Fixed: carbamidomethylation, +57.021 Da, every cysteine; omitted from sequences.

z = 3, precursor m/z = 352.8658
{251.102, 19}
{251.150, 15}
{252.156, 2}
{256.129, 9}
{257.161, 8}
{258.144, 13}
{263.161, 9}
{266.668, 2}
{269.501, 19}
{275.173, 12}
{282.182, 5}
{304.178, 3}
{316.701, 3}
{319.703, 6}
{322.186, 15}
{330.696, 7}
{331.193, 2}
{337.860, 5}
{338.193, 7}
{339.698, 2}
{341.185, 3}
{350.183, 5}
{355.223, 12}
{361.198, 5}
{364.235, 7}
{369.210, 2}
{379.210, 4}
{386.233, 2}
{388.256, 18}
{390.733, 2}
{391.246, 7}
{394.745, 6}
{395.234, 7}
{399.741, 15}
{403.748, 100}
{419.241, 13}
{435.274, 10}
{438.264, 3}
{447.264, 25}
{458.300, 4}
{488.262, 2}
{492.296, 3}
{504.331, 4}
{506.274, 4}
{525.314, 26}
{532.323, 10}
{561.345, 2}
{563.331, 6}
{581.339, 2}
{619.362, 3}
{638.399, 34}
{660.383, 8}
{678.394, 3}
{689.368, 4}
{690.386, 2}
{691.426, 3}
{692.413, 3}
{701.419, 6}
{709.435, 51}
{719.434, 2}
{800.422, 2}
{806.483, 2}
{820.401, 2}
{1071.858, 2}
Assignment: YSPALHLQK
Est. probability: 0.99
PTMs: none
Molecular formula: C49H77N13O13
Precursor error: -0.8 ppm
Explained intensity: 78%
Bonds covered: 7 of 8
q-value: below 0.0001
Protein match: adenosine deaminase (add, Q1DC52)
Position in protein: 102-110
Organism: Myxococcus xanthus
Order not shown by the fragments: Q8-K9
Interpreted peaks:
b2 251.102
int(LH) 251.150
int(SPA) 256.129
y2-H2O 257.161
y2-NH3 258.144
y4^2+ 263.161
y7^3+ 269.501
y2 275.173
int(PAL) 282.182
y5^2+ 319.703
int(ALH) 322.186
y6^2+ 355.223
int(LHL) 364.235
int(HLQ) 379.210
y3 388.256
y7-NH3^2+ 395.234
y7^2+ 403.748
int(PALH) 419.241
int(ALHL) 435.274
y8^2+ 447.264
int(LHLQ) 492.296
y4 525.314
int(PALHL) 532.323
y5 638.399
int(PALHLQ) 660.383
y6-NH3 692.413
y6 709.435
y7 806.483

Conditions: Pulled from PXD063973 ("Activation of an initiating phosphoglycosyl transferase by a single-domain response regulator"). Source organism: Myxococcus xanthus DK 1622. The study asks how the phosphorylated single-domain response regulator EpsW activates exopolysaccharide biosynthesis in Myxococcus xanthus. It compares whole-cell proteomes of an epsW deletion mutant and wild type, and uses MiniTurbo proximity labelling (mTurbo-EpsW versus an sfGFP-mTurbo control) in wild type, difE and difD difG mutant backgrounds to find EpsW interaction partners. Recorded for this sample: strain: DK1622 background; material: cells. Proteins were digested with trypsin. The spectra come from Orbitrap Exploris 480, and fragmentation was by HCD.